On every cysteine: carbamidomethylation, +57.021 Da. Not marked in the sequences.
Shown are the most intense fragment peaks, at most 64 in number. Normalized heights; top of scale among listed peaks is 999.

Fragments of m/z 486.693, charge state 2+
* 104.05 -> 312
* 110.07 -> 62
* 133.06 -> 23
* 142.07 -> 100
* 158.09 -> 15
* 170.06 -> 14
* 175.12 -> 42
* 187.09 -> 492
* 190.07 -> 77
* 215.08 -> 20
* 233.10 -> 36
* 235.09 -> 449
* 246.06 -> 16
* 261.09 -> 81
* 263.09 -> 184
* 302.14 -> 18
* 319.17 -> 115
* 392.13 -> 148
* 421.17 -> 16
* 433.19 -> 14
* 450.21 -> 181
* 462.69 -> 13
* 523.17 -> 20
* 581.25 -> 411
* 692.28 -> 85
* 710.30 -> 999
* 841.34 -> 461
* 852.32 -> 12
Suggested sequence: MMEMMGSR [very high, 99%]
Share of listed intensity explained: 81%
Bonds covered: 6 of 7
Source protein: Cyclic AMP-responsive element-binding protein 5 (CREB5, Q02930)
Position in protein: 258-265
Species: Homo sapiens
Precursor neutral mass: 971.371 Da
Assigned peaks: y1+ 175.12, y3+ 319.17, y4+ 450.21, y5+ 581.25, y6+ 710.30, y7+ 841.34, y7++ 421.17, b2+ 263.09, b3+ 392.13, b4+ 523.17, y1-NH3+ 158.09, y3-NH3+ 302.14, y4-NH3+ 433.19, y6-H2O+ 692.28, a2+ 235.09, internal ME-CO 233.10, internal ME 261.09, imm. M 104.05

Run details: Sampled organism(s): Homo sapiens. Sample conditions: strain: U2OS; material: cells; extract: SUMO-modified peptides enriched; method: Q Exactive HF, fractionated; fraction: fraction 3. Fragmentation by HCD.